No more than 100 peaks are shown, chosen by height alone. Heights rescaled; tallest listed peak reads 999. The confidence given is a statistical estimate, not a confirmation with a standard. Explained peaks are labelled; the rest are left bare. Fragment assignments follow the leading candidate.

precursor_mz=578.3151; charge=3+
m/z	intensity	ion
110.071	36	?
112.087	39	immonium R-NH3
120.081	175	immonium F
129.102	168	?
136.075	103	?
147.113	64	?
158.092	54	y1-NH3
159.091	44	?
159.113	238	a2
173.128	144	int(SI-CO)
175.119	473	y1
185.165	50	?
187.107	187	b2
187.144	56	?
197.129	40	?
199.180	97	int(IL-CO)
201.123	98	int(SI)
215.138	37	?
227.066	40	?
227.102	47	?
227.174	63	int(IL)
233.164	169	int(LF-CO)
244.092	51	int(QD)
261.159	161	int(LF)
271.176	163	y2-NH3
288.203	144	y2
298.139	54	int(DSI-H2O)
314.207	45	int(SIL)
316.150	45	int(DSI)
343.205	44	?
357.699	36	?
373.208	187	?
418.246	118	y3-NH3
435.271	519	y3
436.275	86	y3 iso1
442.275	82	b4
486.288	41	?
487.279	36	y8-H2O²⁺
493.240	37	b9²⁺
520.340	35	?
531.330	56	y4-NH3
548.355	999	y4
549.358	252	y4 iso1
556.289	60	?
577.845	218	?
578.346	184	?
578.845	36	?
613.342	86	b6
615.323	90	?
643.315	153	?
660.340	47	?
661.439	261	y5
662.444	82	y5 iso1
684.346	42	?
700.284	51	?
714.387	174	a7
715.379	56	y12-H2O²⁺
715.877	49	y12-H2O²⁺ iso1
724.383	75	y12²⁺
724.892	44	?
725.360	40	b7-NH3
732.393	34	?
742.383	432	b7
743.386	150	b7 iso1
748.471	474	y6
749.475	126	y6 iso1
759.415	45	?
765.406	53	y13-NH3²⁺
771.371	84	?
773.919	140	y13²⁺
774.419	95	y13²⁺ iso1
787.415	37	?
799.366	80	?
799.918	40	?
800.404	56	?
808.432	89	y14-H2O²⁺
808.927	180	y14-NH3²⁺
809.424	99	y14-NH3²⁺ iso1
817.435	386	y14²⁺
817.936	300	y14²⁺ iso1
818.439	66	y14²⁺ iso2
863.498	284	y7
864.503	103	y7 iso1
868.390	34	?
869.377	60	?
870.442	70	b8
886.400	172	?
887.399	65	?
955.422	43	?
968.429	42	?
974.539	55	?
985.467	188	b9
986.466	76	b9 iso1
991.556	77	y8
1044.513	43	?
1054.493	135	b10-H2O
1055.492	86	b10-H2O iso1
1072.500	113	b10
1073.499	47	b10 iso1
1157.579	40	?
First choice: VSVRNGEQDSILFIR
Estimated confidence: 99%
Formula: C75H125N23O24
Intensity explained: 76%
Precursor neutral mass: 1731.923 Da
Order not shown by the fragments: N5-G6

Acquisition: Sample details: run type: standard. Method used for fragmentation: HCD. Material: synthetic peptides.